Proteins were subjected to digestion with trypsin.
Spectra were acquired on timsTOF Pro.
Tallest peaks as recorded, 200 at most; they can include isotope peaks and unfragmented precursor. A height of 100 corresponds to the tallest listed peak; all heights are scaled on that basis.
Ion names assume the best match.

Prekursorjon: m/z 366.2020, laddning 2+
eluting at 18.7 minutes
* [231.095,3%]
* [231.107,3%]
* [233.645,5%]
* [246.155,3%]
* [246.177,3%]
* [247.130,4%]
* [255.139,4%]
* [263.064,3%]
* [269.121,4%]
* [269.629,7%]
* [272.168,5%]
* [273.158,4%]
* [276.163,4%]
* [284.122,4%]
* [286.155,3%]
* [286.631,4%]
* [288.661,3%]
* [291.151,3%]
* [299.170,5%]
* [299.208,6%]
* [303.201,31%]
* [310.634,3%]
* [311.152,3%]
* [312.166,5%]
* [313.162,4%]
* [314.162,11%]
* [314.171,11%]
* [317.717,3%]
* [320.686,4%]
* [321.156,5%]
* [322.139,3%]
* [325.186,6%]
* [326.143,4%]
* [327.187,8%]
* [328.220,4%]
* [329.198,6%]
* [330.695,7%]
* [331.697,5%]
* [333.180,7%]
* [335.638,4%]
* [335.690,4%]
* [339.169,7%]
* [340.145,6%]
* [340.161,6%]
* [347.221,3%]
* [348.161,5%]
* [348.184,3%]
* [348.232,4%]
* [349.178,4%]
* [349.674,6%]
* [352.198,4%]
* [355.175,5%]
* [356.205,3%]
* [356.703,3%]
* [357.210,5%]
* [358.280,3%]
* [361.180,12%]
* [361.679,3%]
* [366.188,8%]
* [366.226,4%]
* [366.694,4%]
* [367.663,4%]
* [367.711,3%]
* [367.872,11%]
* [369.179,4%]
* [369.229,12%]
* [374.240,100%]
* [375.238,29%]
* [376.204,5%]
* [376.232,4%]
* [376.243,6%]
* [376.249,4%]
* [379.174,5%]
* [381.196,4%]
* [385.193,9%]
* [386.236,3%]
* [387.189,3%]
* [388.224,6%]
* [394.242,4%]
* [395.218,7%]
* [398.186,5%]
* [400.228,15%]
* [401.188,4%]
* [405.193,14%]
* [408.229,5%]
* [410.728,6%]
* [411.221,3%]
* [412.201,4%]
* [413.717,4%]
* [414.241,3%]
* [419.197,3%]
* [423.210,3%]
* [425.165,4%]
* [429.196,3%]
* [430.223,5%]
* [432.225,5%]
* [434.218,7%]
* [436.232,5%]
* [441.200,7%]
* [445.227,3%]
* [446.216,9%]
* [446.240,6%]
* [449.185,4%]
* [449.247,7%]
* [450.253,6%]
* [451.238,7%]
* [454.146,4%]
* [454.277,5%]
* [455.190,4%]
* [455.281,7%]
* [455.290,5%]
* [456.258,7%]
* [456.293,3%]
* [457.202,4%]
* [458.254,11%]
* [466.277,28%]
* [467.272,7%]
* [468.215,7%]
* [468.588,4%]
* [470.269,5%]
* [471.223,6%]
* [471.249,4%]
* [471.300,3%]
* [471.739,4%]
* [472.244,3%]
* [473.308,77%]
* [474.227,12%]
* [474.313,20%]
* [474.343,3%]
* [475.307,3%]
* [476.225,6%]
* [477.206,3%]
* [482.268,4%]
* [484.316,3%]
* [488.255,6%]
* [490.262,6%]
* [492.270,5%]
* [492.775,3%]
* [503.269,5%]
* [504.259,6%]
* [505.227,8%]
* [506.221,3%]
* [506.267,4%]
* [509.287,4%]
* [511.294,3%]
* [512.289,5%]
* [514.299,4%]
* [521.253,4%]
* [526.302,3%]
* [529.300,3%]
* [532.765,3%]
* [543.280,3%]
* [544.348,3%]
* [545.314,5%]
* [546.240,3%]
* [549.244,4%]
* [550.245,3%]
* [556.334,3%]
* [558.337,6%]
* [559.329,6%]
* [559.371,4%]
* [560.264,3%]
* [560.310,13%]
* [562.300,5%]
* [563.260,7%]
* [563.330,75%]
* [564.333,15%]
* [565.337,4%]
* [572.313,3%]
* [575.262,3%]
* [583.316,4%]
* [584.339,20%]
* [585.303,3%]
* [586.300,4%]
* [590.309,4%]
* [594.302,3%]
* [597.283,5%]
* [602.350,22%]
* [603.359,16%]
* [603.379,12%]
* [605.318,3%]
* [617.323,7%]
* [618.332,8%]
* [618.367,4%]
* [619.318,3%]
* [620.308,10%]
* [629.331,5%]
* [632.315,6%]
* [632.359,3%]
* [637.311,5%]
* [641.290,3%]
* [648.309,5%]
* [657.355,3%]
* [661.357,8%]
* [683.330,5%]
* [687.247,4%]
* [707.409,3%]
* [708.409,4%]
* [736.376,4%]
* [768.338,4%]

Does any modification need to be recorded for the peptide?
No, nothing to report.

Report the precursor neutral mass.
(m/z − 1.00728) × 2 = 730.389 Da.

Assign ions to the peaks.
231.10 is a_2+, 246.18 is y_2+, 303.20 is y_3+, 340.15 is b_3-H2O+, 357.21 is y_4-NH3+, 374.24 is y_4+, 429.20 is b_4+, 468.22 is b_5-H2O+, 473.31 is y_5+, 474.31 is y_5+ iso1, 584.34 is y_6-H2O+, 602.35 is y_6+, 603.36 is y_6+ iso1

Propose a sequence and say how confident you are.
EEVAGVK
Estimated probability: 0.98

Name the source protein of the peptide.
Trigger factor (tig, A0A5C6KD54), residues 240 to 246 (not unique: other genes encoding it, 2).

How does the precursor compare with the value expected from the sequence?
Since the calculated m/z is 366.2003, the error works out to +4.5 ppm.